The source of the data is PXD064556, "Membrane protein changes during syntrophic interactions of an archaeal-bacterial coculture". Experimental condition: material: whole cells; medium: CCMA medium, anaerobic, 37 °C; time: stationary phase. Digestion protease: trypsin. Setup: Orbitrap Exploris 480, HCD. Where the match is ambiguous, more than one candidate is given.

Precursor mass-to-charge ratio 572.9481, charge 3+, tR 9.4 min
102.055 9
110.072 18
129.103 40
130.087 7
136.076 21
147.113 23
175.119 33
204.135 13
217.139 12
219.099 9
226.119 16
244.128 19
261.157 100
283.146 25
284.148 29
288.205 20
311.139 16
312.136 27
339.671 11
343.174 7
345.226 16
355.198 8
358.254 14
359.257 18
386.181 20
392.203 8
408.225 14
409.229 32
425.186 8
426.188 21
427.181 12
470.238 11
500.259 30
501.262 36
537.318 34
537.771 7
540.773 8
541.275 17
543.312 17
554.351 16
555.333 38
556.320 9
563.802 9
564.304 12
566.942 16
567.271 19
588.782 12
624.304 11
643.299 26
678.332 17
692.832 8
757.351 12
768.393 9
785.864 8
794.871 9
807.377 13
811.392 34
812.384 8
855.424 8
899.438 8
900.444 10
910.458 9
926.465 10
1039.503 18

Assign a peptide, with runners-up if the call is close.
1. NWRGEPAVEHAHEGK | firm

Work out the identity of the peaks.
mz,ion
147.113,y1
204.135,y2
470.238,y4
541.275,y5
678.332,y6
339.671,y6^2
807.377,y7
537.771,y10^2
643.299,b5
811.392,b7
910.458,b8
1039.503,b9
588.782,b10^2
624.304,b11^2
692.832,b12^2
757.351,b13^2
785.864,b14^2
129.103,y1-H2O
130.087,y1-NH3
566.942,precursor-H2O^3
567.271,precursor-NH3^3
343.174,internal-RGE
102.055,immonium E
110.072,immonium H

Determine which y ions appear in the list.
y1, y2, y4, y5, y6, y7 and y10.